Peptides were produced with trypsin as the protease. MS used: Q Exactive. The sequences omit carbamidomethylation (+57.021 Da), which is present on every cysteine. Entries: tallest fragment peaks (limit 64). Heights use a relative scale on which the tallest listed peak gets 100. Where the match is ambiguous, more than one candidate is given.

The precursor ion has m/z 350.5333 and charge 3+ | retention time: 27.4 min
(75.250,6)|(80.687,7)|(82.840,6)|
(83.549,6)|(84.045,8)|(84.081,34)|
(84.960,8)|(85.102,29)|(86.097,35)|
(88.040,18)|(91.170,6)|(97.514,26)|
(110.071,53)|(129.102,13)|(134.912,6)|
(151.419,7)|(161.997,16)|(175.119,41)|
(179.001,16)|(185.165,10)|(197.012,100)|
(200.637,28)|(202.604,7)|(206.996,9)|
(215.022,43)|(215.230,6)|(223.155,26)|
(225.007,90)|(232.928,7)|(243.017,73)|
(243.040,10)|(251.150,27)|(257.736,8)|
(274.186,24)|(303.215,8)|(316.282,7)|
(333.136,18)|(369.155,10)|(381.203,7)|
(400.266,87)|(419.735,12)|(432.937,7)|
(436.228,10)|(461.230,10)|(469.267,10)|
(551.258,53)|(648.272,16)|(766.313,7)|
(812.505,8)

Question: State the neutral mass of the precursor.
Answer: 1048.578 Da, from (m/z − 1.00728) × 3.

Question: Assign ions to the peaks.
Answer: 84.05 imm Q-NH3 | 84.08 imm K-NH3 | 86.10 imm L/I | 88.04 imm D | 110.07 imm H | 175.12 y1 | 200.64 y3 2+ | 223.16 a2 | 251.15 b2 | 303.22 y2 | 400.27 y3 | 436.23 b4 | 551.26 b5

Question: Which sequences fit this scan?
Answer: HIGQDVPKR, 0.99

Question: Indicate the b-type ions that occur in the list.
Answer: b2, b4 and b5.

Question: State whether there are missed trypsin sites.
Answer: Missed after K8; count 1.

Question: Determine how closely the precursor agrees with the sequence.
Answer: The error is +0.3 ppm relative to the theoretical m/z of 350.5332.

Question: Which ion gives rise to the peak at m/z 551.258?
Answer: m/z 551.258, ion b5, the first 5 residues (HIGQD), charge 1+.